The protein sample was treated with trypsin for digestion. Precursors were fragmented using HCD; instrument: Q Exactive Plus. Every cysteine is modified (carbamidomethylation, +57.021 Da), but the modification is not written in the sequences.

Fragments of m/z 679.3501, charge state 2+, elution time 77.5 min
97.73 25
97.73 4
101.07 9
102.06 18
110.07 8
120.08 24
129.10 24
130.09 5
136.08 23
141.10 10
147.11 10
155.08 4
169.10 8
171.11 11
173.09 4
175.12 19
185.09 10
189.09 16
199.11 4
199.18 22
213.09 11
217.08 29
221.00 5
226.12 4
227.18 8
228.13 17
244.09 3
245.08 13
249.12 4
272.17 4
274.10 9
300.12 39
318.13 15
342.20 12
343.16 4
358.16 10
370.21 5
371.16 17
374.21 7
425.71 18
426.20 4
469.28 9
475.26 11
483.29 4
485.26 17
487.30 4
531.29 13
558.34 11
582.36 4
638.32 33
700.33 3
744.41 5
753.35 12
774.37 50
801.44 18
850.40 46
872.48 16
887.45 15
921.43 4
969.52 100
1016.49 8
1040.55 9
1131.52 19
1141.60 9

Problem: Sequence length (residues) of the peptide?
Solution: 13 residues long.

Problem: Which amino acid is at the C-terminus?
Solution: R = arginine.

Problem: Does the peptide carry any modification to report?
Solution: No.

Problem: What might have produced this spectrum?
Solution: SETAPAGWALAQR (very strong)

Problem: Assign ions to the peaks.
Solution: 969.52 [y9], 300.12 [b3-H2O], 217.08 [b2], 175.12 [y1], 801.44 [y7], 102.06 [imm E], 485.26 [y9++], 371.16 [b4-H2O], 872.48 [y8], 189.09 [a2], 318.13 [b3], 558.34 [y5], 101.07 [imm Q], 1141.60 [y11], 1040.55 [y10], 374.21 [y3], 744.41 [y6], 226.12 [internal-PAG], 487.30 [y4]
Apparently also in the isolation window: VAVQAISADEEAPDYGSGVR, 3+, precursor 678.67. Ions: 171.11 [b2], 469.28 [b5], 475.26 [y5], 582.36 [b6], 638.32 [y6], 753.35 [y7], 850.40 [y8]